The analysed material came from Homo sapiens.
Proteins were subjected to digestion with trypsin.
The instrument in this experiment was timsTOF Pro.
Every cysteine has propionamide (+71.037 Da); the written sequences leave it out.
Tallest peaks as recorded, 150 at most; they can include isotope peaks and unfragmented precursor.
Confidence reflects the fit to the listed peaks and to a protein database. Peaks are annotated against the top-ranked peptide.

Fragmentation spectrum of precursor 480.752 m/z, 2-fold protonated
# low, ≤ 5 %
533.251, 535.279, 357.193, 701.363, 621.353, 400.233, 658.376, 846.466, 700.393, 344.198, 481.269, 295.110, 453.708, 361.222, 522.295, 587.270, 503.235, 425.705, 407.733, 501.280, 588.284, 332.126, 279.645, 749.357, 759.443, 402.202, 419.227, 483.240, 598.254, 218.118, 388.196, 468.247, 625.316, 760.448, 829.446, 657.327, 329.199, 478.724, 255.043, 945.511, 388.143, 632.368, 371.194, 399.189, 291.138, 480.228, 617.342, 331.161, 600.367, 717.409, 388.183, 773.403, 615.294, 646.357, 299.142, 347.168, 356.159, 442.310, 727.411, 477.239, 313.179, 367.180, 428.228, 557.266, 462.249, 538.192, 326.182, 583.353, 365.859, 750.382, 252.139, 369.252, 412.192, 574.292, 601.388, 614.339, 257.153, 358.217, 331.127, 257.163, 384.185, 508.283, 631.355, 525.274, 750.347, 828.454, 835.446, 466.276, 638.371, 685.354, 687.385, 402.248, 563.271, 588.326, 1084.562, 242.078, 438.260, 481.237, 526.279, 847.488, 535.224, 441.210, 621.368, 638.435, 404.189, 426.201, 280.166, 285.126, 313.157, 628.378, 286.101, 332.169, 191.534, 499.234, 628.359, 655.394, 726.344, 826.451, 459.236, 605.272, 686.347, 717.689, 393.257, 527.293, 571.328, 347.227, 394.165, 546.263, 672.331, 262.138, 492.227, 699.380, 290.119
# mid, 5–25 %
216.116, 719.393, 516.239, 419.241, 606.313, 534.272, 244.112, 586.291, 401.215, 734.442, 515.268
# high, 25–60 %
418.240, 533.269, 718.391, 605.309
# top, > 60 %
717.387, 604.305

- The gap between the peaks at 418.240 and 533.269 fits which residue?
  The step is 115.029; aspartate (D) has residue mass 115.027 and matches it.

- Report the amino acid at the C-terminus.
  R, that is, arginine.

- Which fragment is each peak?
  361.222 y3, 418.240 y4, 533.269 y5, 604.305 y6, 717.387 y7, 244.112 b2, 357.193 b3, 428.228 b4, 257.163 y2-17, 344.198 y3-17, 400.233 y4-18, 401.215 y4-17, 516.239 y5-17, 586.291 y6-18, 587.270 y6-17, 699.380 y7-18, 216.116 a2, 329.199 a3, 331.127 int(ADGS), 419.241 y4 isotope, 534.272 y5 isotope, 535.279 y5 2nd isotope, 605.309 y6 isotope, 606.313 y6 2nd isotope, 718.391 y7 isotope, 719.393 y7 2nd isotope

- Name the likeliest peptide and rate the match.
  GWLADGSVR 0.99

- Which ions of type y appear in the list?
  y3, y4, y5, y6 and y7.